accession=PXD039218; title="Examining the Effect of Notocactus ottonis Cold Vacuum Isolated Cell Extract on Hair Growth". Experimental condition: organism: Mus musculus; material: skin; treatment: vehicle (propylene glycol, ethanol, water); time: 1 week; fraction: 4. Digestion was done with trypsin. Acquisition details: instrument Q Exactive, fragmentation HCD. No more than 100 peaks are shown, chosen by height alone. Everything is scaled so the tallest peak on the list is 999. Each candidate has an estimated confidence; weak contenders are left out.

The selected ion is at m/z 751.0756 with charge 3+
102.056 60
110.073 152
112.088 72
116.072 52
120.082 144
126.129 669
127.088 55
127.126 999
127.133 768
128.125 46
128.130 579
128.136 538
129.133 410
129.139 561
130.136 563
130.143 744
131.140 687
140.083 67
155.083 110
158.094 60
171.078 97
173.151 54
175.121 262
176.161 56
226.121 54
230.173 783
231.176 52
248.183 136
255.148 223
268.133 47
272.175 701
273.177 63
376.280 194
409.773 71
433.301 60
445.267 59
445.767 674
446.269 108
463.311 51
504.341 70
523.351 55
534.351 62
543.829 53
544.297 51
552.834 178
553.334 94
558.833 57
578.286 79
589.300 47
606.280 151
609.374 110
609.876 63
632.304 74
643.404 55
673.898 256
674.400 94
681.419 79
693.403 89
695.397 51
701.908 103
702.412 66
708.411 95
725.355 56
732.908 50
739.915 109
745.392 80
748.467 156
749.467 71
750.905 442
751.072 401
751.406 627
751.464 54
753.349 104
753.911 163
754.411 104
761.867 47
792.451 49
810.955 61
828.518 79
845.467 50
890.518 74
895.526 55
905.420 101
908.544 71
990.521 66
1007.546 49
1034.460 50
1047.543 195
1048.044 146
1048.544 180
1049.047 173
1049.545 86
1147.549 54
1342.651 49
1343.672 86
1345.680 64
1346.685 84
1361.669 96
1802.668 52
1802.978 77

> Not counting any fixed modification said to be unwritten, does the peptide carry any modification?
Yes, modified as follows: a TMT 6/10/11-plex tag on the N-terminus, a TMT 6/10/11-plex tag on K3 and carbamidomethylation on C9.

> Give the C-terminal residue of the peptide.
Arginine, i.e. R.

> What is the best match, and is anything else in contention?
[TMT6plex]-MGK[TMT6plex]DITLEC[Carbamidomethyl]ISSGEPR
Probability: 99%

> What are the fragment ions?
175.12: y1+ +R | 272.18: y2+ +P | 632.30: y6+ | 745.39: y7+ +I | 905.42: y8+ +C[Carbamidomethyl] | 1034.46: y9+ +E | 1147.55: y10+ +L | 1361.67: y12+ +IT | 890.52: b4+ | 445.77: b4++ | 552.83: b6++ +IT | 609.37: b7++ +L | 673.90: b8++ +E | 753.91: b9++ +C[Carbamidomethyl] | 990.52: b14++ | 158.09: y1-NH3+ | 255.15: y2-NH3+ | 1343.67: y12-H2O+ | 543.83: b6-H2O++ | 845.47: b11-NH3++ | 751.07: precursor+++ | 643.40: int(GK[TMT6plex]DI) | 102.06: immonium E | 112.09: immonium R-NH3 | 230.17: tag ion | 126.13: reporter ion | 127.13: reporter ion | 127.13: reporter ion | 128.13: reporter ion | 128.13: reporter ion | 128.14: reporter ion | 129.13: reporter ion | 129.14: reporter ion | 130.14: reporter ion | 130.14: reporter ion | 131.14: reporter ion | 231.18: tag ion isotope | 273.18: y2+ isotope | 446.27: b4++ isotope | 553.33: b6++ isotope | 609.88: b7++ isotope | 674.40: b8++ isotope | 751.41: precursor+++ isotope | 754.41: b9++ isotope